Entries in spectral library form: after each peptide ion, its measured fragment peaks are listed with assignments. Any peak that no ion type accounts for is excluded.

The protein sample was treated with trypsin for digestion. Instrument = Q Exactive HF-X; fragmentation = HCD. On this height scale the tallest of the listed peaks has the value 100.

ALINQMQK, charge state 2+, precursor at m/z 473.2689
101.073 ... 4 (imm. Q), 101.109 ... 4 (imm. K), 129.104 ... 100 (y1-H2O), 130.088 ... 24 (y1-NH3), 147.115 ... 66 (y1), 157.136 ... 97 (a2), 185.131 ... 46 (b2), 199.183 ... 10 (int(LI-CO))
200.142 ... 7 (int(IN-CO)), 227.179 ... 4 (int(LI)), 228.137 ... 50 (int(IN)), 243.112 ... 12 (int(NQ)), 257.164 ... 5 (y2-H2O), 258.147 ... 8 (y2-NH3), 275.175 ... 10 (y2), 298.216 ... 3 (b3)
356.198 ... 8 (int(INQ)), 374.153 ... 4 (int(NQM)), 381.206 ... 4 (y6(2+)), 406.216 ... 16 (y3), 487.237 ... 4 (int(INQM)), 516.266 ... 4 (y4-H2O), 517.251 ... 7 (y4-NH3), 534.279 ... 12 (y4)
631.293 ... 9 (y5-NH3), 648.322 ... 62 (y5), 744.384 ... 7 (y6-NH3), 761.408 ... 65 (y6), 874.495 ... 4 (y7)
Confidence: confident

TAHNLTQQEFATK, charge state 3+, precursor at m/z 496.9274
101.073 ... 81 (imm. Q), 110.073 ... 19 (imm. H), 120.082 ... 18 (imm. F), 129.104 ... 100 (y1-H2O), 130.088 ... 27 (y1-NH3), 147.115 ... 55 (y1), 230.153 ... 15 (y2-H2O), 248.164 ... 83 (y2)
319.202 ... 10 (y3), 424.196 ... 14 (b4), 466.273 ... 24 (y4), 519.282 ... 13 (b5-H2O), 537.284 ... 21 (b5), 595.315 ... 18 (y5), 620.325 ... 11 (b6-H2O), 638.331 ... 11 (b6)
706.351 ... 17 (y6-NH3), 723.373 ... 18 (y6), 766.405 ... 14 (b7), 834.419 ... 10 (y7-NH3)
Confidence: confident